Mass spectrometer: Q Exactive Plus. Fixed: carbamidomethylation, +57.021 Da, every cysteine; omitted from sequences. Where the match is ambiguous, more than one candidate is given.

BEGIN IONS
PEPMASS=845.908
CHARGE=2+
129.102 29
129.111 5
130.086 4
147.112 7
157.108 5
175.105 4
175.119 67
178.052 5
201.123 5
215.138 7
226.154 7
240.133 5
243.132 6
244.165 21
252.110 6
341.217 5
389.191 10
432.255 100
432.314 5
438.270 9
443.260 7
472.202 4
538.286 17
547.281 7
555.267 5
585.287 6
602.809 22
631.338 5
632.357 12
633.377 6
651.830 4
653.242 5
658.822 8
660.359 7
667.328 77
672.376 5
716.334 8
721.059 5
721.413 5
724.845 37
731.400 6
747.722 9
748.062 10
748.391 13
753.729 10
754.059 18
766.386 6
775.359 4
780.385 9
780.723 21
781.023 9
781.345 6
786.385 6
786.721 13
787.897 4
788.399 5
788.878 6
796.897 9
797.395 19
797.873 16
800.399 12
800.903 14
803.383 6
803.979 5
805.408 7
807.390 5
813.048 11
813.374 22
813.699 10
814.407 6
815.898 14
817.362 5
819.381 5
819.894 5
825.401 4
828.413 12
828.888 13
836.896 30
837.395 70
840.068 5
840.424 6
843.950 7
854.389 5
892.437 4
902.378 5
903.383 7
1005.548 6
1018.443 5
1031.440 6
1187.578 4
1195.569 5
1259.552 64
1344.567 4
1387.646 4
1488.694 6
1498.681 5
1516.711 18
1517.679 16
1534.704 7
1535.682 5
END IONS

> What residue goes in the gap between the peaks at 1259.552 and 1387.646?
Delta = 128.094; match: lysine (K) (residue mass 128.095).

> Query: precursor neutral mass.
1689.801 Da. Working: subtract the proton mass 1.00728 from the m/z, then multiply by 2.

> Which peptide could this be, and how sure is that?
IEDEECVRLDKER
Match confidence: near certain, 99%
Alternative assignments: nothing close

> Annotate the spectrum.
432.255 = y3; 667.328 = y10 2+; 837.395 = precursor-NH3 2+; 175.119 = y1; 1259.552 = b10; 724.845 = y11 2+; 836.896 = precursor-H2O 2+; 602.809 = y9 2+; 538.286 = y8 2+; 658.822 = y10-NH3 2+; 716.334 = y11-NH3 2+; 215.138 = a2; 547.281 = y4; 660.359 = y5; 243.132 = b2; 1031.440 = b8; 157.108 = y1-H2O; 1498.681 = b12-H2O; 129.111 = imm. R; 1187.578 = y9-NH3; 1387.646 = b11